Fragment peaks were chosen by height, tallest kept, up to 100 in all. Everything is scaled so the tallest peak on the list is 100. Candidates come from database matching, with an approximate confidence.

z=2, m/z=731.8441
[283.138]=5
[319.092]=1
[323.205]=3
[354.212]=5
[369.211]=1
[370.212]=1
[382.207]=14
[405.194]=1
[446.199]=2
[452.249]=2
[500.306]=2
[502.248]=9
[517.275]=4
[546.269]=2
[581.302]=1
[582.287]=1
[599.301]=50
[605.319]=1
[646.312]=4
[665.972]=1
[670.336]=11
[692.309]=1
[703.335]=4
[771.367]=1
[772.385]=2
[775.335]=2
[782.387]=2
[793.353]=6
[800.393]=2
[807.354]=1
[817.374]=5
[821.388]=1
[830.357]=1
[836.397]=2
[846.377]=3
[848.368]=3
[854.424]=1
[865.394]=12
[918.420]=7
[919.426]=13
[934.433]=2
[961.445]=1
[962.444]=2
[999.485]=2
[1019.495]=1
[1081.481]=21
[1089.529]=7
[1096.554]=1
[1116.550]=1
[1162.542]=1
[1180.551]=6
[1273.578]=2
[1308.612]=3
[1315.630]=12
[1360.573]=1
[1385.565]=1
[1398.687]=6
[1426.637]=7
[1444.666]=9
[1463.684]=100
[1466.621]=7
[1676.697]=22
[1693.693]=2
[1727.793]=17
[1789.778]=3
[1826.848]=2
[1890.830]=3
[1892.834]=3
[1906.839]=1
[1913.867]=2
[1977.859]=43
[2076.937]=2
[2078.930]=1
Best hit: GPQVYTM(ox)APPKEE (confidence 0.99)
Elemental formula: C64H99N15O22S
Calculated monoisotopic mass: 1461.6810 Da
Mass error: -5.0 ppm
Cleavages seen: 11 of 12
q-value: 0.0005
Cleavage: one end was not made by the enzyme
Order not fixed by the main ion series: K11-E12
Interpreted peaks: y5 = 599.301, y9 = 1081.481, b4 = 382.207, b12 = 1315.630, y6 = 670.336, y4 = 502.248, y8 = 918.420, b7 = 793.353, y10 = 1180.551, a4 = 354.212, b3 = 283.138, y7 = 817.374, y12 2+ = 703.335, b6 = 646.312, b8-H2O = 846.377, y11 = 1308.612, internal-PPK = 323.205, b8-CH4SO = 800.393, b7-H2O = 775.335, internal-PPKE = 452.249, y8-CH4SO = 854.424, y10-CH4SO = 1116.550, b9 = 961.445, y3 = 405.194, y10-H2O = 1162.542

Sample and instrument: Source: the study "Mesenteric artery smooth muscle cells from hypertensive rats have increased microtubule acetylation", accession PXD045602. The biological source of the sample is Rattus norvegicus. The study asks whether microtubule acetylation in mesenteric artery smooth muscle is altered in spontaneously hypertensive rats compared with normotensive rats. Mesenteric arteries were immunoprecipitated with anti-acetylated tubulin antibodies and analysed by mass spectrometry. Functional tests used the HDAC-6 inhibitor tubacin. The sample: material: mesenteric artery; extract: anti-acetylated tubulin immunoprecipitation, trypsin and Glu-C digest. Enzyme: trypsin. Note that the instrument was timsTOF Pro. The peak lists were processed by MaxQuant, which moves fragments of known charge to their 1+ m/z.